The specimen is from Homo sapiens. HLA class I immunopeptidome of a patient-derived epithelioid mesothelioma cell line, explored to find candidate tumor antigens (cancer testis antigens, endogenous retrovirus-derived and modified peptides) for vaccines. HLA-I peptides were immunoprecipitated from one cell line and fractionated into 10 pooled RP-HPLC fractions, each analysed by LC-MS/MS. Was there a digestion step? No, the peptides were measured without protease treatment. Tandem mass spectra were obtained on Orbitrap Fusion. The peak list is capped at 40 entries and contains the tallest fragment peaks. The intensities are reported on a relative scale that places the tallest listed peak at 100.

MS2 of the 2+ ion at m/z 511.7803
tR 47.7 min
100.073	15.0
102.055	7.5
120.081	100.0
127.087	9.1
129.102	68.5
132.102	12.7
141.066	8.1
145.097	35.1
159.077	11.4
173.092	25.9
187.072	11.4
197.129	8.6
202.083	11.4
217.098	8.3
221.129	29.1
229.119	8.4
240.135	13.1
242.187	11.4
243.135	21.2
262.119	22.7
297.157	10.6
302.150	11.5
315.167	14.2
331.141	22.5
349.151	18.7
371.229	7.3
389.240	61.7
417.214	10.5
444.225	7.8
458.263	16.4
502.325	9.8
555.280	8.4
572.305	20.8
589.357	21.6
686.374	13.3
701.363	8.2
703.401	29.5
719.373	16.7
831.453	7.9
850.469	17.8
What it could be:
* ATFNSIKEL (0.99)
Monoisotopic mass: 1021.5444 Da; Mass error: +1.6 ppm; Explained intensity: 65%; Backbone bonds with an ion: 6 of 8; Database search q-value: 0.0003; Species: Homo sapiens; Observed mass: 1021.546 Da; Order taken from the database: A1-T2, K7-E8
Ion assignments:
100.073	15.0 unknown
102.055	7.5 immonium E
120.081	100.0 immonium F
127.087	9.1 unknown
129.102	68.5 unknown
132.102	12.7 y1
141.066	8.1 unknown
145.097	35.1 a2
159.077	11.4 unknown
173.092	25.9 b2
187.072	11.4 unknown
197.129	8.6 unknown
202.083	11.4 internal-NS
217.098	8.3 unknown
221.129	29.1 unknown
229.119	8.4 unknown
240.135	13.1 unknown
242.187	11.4 internal-IK
243.135	21.2 y2-H2O
262.119	22.7 internal-FN
297.157	10.6 internal-NSI-H2O
302.150	11.5 b3-H2O
315.167	14.2 internal-NSI
331.141	22.5 internal-FNS-H2O
349.151	18.7 internal-FNS
371.229	7.3 y3-H2O
389.240	61.7 y3
417.214	10.5 unknown
444.225	7.8 unknown
458.263	16.4 internal-SIKE
502.325	9.8 y4
555.280	8.4 unknown
572.305	20.8 unknown
589.357	21.6 y5
686.374	13.3 y6-NH3
701.363	8.2 unknown
703.401	29.5 y6
719.373	16.7 unknown
831.453	7.9 unknown
850.469	17.8 y7